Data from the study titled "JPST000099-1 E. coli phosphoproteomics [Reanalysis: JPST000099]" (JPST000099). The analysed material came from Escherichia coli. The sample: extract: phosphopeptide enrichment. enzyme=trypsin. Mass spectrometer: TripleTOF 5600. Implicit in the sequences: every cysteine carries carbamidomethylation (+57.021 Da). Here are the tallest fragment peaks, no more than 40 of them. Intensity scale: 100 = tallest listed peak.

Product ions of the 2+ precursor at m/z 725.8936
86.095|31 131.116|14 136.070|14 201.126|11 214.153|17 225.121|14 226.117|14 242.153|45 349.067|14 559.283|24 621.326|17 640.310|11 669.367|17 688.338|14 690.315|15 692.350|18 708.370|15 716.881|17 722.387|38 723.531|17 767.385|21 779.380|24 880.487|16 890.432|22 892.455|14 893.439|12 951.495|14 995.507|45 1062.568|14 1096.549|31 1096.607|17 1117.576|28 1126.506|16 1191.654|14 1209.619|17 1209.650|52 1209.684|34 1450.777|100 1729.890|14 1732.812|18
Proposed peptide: LQLTDSYQLLEK (prob. 90%)
PTMs: none
Chemical formula: C65H107N15O22
Monoisotopic mass: 1449.7715 Da
Precursor error: +0.8 ppm
Share of listed intensity explained: 35%
Cleavages seen: 6 of 11
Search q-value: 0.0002
Observed mass: 1449.773 Da
Fragment matches: 880.49 is y7, 995.51 is y8, 1096.55 is y9, 1209.65 is y10, 669.37 is y11 2+, 242.15 is b2, 1062.57 is b9, 1191.65 is y10-H2O, 225.12 is b2-NH3, 214.15 is a2, 716.88 is precursor-H2O 2+, 86.10 is imm. L/I